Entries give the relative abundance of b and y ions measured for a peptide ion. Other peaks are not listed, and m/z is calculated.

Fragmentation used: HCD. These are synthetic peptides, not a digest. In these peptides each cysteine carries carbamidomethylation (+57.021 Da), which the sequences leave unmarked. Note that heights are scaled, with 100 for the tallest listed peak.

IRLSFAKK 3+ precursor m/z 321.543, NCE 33
    (147.113, 66) <y1>
    (173.626, 5) <y3(2+)>
    (235.658, 3) <b4(2+)>
    (247.160, 3) <y4(2+)>
    (270.192, 100) <b2>
    (275.208, 44) <y2>
    (346.245, 45) <y3>
    (383.277, 28) <b3>
    (425.269, 8) <y7(2+)>
    (470.309, 73) <b4>
    (493.313, 14) <y4>
    (580.345, 6) <y5>
    (617.377, 11) <b5>
    (688.414, 2) <b6>

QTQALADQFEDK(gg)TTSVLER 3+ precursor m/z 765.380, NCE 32
    (175.119, 27) <y1>
    (230.114, 19) <b2>
    (304.162, 17) <y2>
    (358.172, 11) <b3>
    (417.246, 38) <y3>
    (429.209, 10) <b4>
    (516.314, 21) <y4>
    (524.293, 26) <y8(2+)>
    (542.293, 4) <b5>
    (581.807, 7) <y9(2+)>
    (603.346, 47) <y5>
    (613.330, 2) <b6>
    (646.328, 4) <y10(2+)>
    (704.394, 72) <y6>
    (719.862, 9) <y11(2+)>
    (728.357, 3) <b7>
    (783.892, 2) <y12(2+)>
    (805.441, 100) <y7>
    (841.405, 8) <y13(2+)>
    (856.416, 2) <b8>
    (876.924, 12) <y14(2+)>
    (933.466, 7) <y15(2+)>
    (968.984, 4) <y16(2+)>
    (1047.579, 30) <y8>
    (1162.606, 42) <y9>
    (1291.649, 40) <y10>
    (1438.717, 24) <y11>
    (1566.776, 3) <y12>
    (1681.803, 6) <y13>
    (1752.840, 3) <y14>
    (1865.924, 1) <y15>

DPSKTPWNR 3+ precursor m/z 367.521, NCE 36
    (175.119, 38) <y1>
    (213.087, 5) <b2>
    (265.134, 3) <b5(2+)>
    (286.651, 17) <y4(2+)>
    (289.162, 54) <y2>
    (300.119, 3) <b3>
    (475.241, 52) <y3>
    (572.294, 100) <y4>
    (673.342, 32) <y5>
    (801.437, 3) <y6>
    (888.469, 5) <y7>

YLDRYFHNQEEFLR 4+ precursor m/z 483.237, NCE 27
    (175.119, 17) <y1>
    (218.139, 6) <y3(2+)>
    (277.155, 7) <b2>
    (288.203, 28) <y2>
    (370.510, 2) <b8(3+)>
    (413.196, 7) <b9(3+)>
    (435.271, 53) <y3>
    (456.211, 7) <b10(3+)>
    (468.233, 3) <y7(2+)>
    (498.240, 6) <b7(2+)>
    (499.225, 2) <b11(3+)>
    (513.588, 5) <y11(3+)>
    (536.762, 2) <y8(2+)>
    (551.930, 69) <y12(3+)>
    (555.262, 11) <b8(2+)>
    (564.314, 27) <y4>
    (589.625, 100) <y13(3+)>
    (619.291, 17) <b9(2+)>
    (683.812, 21) <b10(2+)>
    (693.357, 9) <y5>
    (821.415, 2) <y6>
    (858.414, 2) <b6>
    (935.458, 2) <y7>
    (995.473, 1) <b7>

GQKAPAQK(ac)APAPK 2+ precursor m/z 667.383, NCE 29
    (186.087, 11) <b2>
    (244.166, 14) <y2>
    (314.182, 10) <b3>
    (385.219, 52) <b4>
    (412.255, 12) <y4>
    (475.277, 9) <y9(2+)>
    (482.272, 1) <b5>
    (483.293, 5) <y5>
    (510.795, 3) <y10(2+)>
    (574.843, 18) <y11(2+)>
    (653.398, 4) <y6>
    (781.457, 3) <y7>
    (851.473, 2) <b8>
    (852.494, 3) <y8>
    (922.510, 4) <b9>
    (949.547, 100) <y9>
    (1020.584, 31) <y10>
    (1090.600, 5) <b11>
    (1148.679, 6) <y11>

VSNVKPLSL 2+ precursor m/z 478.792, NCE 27
    (132.102, 33) <y1>
    (187.108, 50) <b2>
    (219.134, 42) <y2>
    (301.151, 38) <b3>
    (385.742, 2) <y7(2+)>
    (400.219, 13) <b4>
    (413.245, 2) <b8(2+)>
    (429.271, 49) <y4>
    (528.314, 2) <b5>
    (557.366, 63) <y5>
    (625.367, 2) <b6>
    (656.434, 29) <y6>
    (738.451, 25) <b7>
    (770.477, 81) <y7>
    (825.483, 23) <b8>
    (857.509, 100) <y8>

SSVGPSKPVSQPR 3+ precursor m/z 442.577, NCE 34
    (175.071, 13) <b2>
    (175.119, 5) <y1>
    (272.172, 9) <y2>
    (331.161, 1) <b4>
    (342.195, 5) <y6(2+)>
    (400.230, 2) <y3>
    (406.243, 6) <y7(2+)>
    (449.759, 2) <y8(2+)>
    (487.262, 12) <y4>
    (498.285, 9) <y9(2+)>
    (526.796, 28) <y10(2+)>
    (576.330, 6) <y11(2+)>
    (586.331, 8) <y5>
    (619.846, 2) <y12(2+)>
    (683.383, 100) <y6>
    (811.478, 5) <y7>
    (898.510, 10) <y8>

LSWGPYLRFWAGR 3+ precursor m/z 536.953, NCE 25
    (201.123, 18) <b2>
    (444.224, 2) <b4>
    (583.317, 30) <y9(2+)>
    (611.828, 70) <y10(2+)>
    (704.867, 100) <y11(2+)>
    (748.383, 60) <y12(2+)>

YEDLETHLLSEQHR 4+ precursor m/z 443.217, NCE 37
    (156.593, 6) <y2(2+)>
    (175.119, 56) <y1>
    (285.143, 1) <y4(2+)>
    (293.113, 12) <b2>
    (312.178, 33) <y2>
    (328.659, 9) <y5(2+)>
    (340.518, 4) <y8(3+)>
    (374.200, 2) <y9(3+)>
    (385.201, 4) <y6(2+)>
    (408.140, 8) <b3>
    (440.236, 40) <y3>
    (441.743, 4) <y7(2+)>
    (510.273, 29) <y8(2+)>
    (560.797, 11) <y9(2+)>
    (569.279, 26) <y4>
    (625.318, 8) <y10(2+)>
    (656.311, 98) <y5>
    (681.860, 2) <y11(2+)>
    (739.373, 2) <y12(2+)>
    (769.395, 100) <y6>
    (882.479, 67) <y7>
    (1019.538, 7) <y8>
    (1120.586, 3) <y9>

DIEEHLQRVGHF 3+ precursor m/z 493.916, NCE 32
    (166.086, 44) <y1>
    (229.118, 24) <b2>
    (230.121, 3) <y4(2+)>
    (303.145, 11) <y2>
    (308.172, 2) <y5(2+)>
    (358.161, 4) <b3>
    (360.167, 11) <y3>
    (372.201, 4) <y6(2+)>
    (428.743, 10) <y7(2+)>
    (459.235, 6) <y4>
    (497.272, 63) <y8(2+)>
    (511.257, 2) <b8(2+)>
    (560.791, 2) <b9(2+)>
    (561.794, 27) <y9(2+)>
    (589.302, 5) <b10(2+)>
    (615.336, 13) <y5>
    (624.262, 3) <b5>
    (626.315, 100) <y10(2+)>
    (657.831, 7) <b11(2+)>
    (682.857, 3) <y11(2+)>
    (743.395, 31) <y6>
    (856.479, 29) <y7>
    (993.538, 5) <y8>
    (1177.596, 3) <b10>